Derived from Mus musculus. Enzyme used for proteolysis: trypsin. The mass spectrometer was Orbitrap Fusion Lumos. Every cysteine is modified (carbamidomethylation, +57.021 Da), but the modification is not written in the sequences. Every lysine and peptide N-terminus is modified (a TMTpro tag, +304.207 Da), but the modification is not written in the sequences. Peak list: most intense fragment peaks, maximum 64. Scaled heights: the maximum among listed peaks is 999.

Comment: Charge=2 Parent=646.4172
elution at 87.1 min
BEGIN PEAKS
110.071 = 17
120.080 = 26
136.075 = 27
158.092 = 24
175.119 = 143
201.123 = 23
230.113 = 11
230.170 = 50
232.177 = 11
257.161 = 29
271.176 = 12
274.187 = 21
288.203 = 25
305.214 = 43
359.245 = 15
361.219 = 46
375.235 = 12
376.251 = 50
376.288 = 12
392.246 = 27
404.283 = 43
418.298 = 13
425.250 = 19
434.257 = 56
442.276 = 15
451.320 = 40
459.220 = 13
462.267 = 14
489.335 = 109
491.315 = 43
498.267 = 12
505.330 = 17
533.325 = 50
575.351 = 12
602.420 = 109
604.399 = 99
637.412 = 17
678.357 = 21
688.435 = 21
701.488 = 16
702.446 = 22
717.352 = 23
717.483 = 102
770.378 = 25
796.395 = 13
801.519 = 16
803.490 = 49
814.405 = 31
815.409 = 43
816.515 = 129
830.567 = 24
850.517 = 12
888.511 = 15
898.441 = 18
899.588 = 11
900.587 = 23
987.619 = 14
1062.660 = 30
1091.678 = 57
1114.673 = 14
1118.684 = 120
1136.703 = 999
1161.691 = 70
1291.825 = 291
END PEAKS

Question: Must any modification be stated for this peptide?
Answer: No, nothing to report.

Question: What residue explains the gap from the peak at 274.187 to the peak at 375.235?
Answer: A residue mass of 101.048, that of threonine (T), matches the observed gap of 101.048.

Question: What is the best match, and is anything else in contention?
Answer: SVILISTVR
Match confidence: 99%

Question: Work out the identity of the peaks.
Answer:
1291.825 → precursor
175.119 → y1
717.483 → b4
604.399 → b3
305.214 → tag ion
491.315 → b2
257.161 → y2-NH3
392.246 → b1
158.092 → y1-NH3
830.567 → b5
900.587 → y8
688.435 → y6
274.187 → y2
637.412 → precursor-H2O²⁺
801.519 → y7
462.267 → y4
375.235 → y3
575.351 → y5
899.588 → b6-H2O

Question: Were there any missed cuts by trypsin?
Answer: No missed sites.

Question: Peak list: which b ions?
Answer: b1, b2, b3, b4 and b5.

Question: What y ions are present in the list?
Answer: y1, y2, y3, y4, y5, y6, y7 and y8.

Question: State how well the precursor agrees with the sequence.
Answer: The computed m/z is 646.4171; the error is therefore +0.2 ppm.